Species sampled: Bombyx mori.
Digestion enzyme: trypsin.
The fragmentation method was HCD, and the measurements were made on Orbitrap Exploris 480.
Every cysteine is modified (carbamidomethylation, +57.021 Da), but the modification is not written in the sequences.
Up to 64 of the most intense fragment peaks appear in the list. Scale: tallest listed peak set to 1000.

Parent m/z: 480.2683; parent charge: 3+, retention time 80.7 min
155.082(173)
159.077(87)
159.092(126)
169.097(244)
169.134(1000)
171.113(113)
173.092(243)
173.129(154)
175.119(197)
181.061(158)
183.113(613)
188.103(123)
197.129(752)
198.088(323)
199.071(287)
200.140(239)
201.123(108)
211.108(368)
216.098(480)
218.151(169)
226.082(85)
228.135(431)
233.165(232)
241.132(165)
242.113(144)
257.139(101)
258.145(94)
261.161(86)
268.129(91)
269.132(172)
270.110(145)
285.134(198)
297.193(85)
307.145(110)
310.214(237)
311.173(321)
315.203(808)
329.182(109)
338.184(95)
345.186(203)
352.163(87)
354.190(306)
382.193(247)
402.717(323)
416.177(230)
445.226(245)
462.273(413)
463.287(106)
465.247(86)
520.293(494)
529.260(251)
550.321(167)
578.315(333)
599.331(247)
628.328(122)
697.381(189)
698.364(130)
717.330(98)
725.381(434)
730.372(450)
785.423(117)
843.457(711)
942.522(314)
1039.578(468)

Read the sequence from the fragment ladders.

The uncharged mass of the precursor at m/z 480.2683 (3+) is 1437.783 Da.

y-ion ladder, read starting at the C-terminus, from H2O plus a proton (19.018):
y2 218.151: +199.133 = possibly A + K (order not shown)
y3 315.203: +97.052 = P
y4 462.273: +147.070 = F
y5 599.331: +137.058 = H
y6 730.372: +131.041 = M
y7 843.457: +113.085 = L/I
y8 942.522: +99.065 = V
y9 1039.578: +97.056 = P
From the final y ion to the full peptide (MH+): 399.21 = an unread stretch

b series | from N-terminus | start H+ (1.007):
b2 228.135: +227.128 = possibly A + R, or L/I + N, or Q + V (order not shown)
b3 329.182: +101.047 = T

Across the two ladders, b 329.182 to the complement of y 1039.578: 71.04 = A

Putting the steps together: <227.128>TAPVLMHFP<199.133>. This is not a full sequence. Any L could be I.

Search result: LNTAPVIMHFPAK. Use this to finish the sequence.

- LN: calculated 227.127, observed 227.128
- AK: calculated 199.132, observed 199.133
Calculated mass 1437.780 Da; observed 1437.783 Da.

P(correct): 99%
Peak labels: 315.203 (y3), 843.457 (y7), 520.293 (y9(2+)), 1039.578 (y9), 730.372 (y6), 725.381 (internal PVIMHF), 228.135 (b2), 462.273 (y4), 211.108 (b2-NH3), 578.315 (internal PVIMH), 311.173 (b3-H2O), 942.522 (y8), 529.260 (internal IMHF), 382.193 (internal IMH), 599.331 (y5), 200.140 (a2), 310.214 (internal PVI), 416.177 (internal MHF), 218.151 (y2), 329.182 (b3), 201.123 (y2-NH3), 297.193 (y3-H2O)